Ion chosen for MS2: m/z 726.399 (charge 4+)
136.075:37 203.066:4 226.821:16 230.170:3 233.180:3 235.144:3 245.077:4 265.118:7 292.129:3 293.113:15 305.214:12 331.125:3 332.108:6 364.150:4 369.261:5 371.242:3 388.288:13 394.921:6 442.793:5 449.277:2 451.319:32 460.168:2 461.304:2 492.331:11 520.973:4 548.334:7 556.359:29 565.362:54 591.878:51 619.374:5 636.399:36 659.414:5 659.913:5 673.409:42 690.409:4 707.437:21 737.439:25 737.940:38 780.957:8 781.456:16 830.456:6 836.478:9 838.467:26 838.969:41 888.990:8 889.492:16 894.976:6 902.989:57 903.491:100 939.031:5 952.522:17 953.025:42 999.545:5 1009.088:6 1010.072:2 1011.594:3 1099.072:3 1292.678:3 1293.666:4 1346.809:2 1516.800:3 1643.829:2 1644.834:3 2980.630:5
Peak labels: 451.32 -> y1; 565.36 -> y2; 636.40 -> y3; 707.44 -> y4; 836.48 -> y5; 999.55 -> y6; 369.26 -> b1 2+; 442.79 -> b2 2+; 492.33 -> b3 2+; 556.36 -> b4 2+; 591.88 -> b5 2+; 673.41 -> b6 2+; 737.44 -> b7 2+; 780.96 -> b8 2+; 838.47 -> b9 2+; 902.99 -> b10 2+; 952.52 -> b11 2+; 548.33 -> y2-NH3; 619.37 -> y3-NH3; 690.41 -> y4-NH3; 203.07 -> internal SD; 245.08 -> internal DE; 265.12 -> internal YE-CO; 292.13 -> internal YQ; 293.11 -> internal YE; 331.13 -> internal QSD; 332.11 -> internal SDE; 364.15 -> internal YEA; 460.17 -> internal QSDE; 136.08 -> imm. Y; 305.21 -> whole tag; 737.94 -> b7 2+ M+1; 838.97 -> b9 2+ M+1; 903.49 -> b10 2+ M+1
Top hit: [TMTpro]-K[TMTpro]FVQAYQSDEVYEAANK[TMTpro] [very high]
Theoretical neutral mass: 2901.5694 Da; Explained intensity: 78%; Bond coverage: 16 of 16; Precursor neutral mass: 2901.567 Da; Order not fixed by the main ion series: none

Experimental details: Peptides were produced with trypsin as the protease. Run on Orbitrap Fusion Lumos.